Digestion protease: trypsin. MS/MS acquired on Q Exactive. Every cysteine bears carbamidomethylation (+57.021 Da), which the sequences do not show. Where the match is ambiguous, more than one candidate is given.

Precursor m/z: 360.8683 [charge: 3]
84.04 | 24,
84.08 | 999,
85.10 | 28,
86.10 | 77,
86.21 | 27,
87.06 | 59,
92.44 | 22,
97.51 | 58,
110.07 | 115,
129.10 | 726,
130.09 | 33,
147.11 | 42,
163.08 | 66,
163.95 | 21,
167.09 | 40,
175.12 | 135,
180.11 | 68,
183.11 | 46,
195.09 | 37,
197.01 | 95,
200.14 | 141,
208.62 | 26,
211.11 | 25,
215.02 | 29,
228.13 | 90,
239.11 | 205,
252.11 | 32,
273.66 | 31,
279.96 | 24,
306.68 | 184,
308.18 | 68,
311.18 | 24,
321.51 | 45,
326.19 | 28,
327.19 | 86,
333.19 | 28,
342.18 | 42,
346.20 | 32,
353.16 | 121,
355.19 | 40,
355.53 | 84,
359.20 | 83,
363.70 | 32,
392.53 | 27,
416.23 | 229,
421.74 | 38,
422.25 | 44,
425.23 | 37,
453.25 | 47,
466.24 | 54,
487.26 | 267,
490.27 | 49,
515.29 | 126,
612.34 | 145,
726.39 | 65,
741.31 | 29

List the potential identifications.
- THNLKAGPSR, 0.99

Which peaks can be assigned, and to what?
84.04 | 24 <none>,
84.08 | 999 <imm K-NH3>,
85.10 | 28 <none>,
86.10 | 77 <imm L/I>,
86.21 | 27 <none>,
87.06 | 59 <imm N>,
92.44 | 22 <none>,
97.51 | 58 <none>,
110.07 | 115 <imm H>,
129.10 | 726 <none>,
130.09 | 33 <none>,
147.11 | 42 <none>,
163.08 | 66 <none>,
163.95 | 21 <none>,
167.09 | 40 <none>,
175.12 | 135 <y1>,
180.11 | 68 <y3²⁺>,
183.11 | 46 <none>,
195.09 | 37 <none>,
197.01 | 95 <none>,
200.14 | 141 <none>,
208.62 | 26 <y4²⁺>,
211.11 | 25 <none>,
215.02 | 29 <none>,
228.13 | 90 <none>,
239.11 | 205 <b2>,
252.11 | 32 <none>,
273.66 | 31 <none>,
279.96 | 24 <none>,
306.68 | 184 <none>,
308.18 | 68 <y6²⁺>,
311.18 | 24 <none>,
321.51 | 45 <none>,
326.19 | 28 <none>,
327.19 | 86 <y9³⁺>,
333.19 | 28 <b6²⁺>,
342.18 | 42 <y3-NH3>,
346.20 | 32 <none>,
353.16 | 121 <b3>,
355.19 | 40 <none>,
355.53 | 84 <none>,
359.20 | 83 <y3>,
363.70 | 32 <none>,
392.53 | 27 <none>,
416.23 | 229 <y4>,
421.74 | 38 <y8²⁺>,
422.25 | 44 <none>,
425.23 | 37 <none>,
453.25 | 47 <none>,
466.24 | 54 <b4>,
487.26 | 267 <y5>,
490.27 | 49 <y9²⁺>,
515.29 | 126 <none>,
612.34 | 145 <none>,
726.39 | 65 <none>,
741.31 | 29 <none>